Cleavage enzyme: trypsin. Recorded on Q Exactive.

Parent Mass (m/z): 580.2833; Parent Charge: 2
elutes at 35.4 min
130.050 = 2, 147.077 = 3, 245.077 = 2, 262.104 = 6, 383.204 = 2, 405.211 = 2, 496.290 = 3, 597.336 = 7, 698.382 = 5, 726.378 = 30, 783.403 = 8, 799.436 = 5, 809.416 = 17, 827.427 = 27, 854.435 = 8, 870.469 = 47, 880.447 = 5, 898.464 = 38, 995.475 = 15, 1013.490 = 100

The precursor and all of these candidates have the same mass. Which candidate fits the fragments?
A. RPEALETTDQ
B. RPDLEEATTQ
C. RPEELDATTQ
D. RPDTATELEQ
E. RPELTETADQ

(E)

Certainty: secure
Peak identities: 130.05 y1-NH3+, 147.08 y1+, 245.08 y2-NH3+, 262.10 y2+, 383.20 b3+, 405.21 b7-H2O++, 496.29 b4+, 597.34 b5+, 698.38 a6+, 726.38 b6+, 799.44 a7+, 809.42 b7-H2O+, 827.43 b7+, 870.47 a8+, 880.45 b8-H2O+, 898.46 b8+, 995.48 b9-H2O+, 1013.49 b9+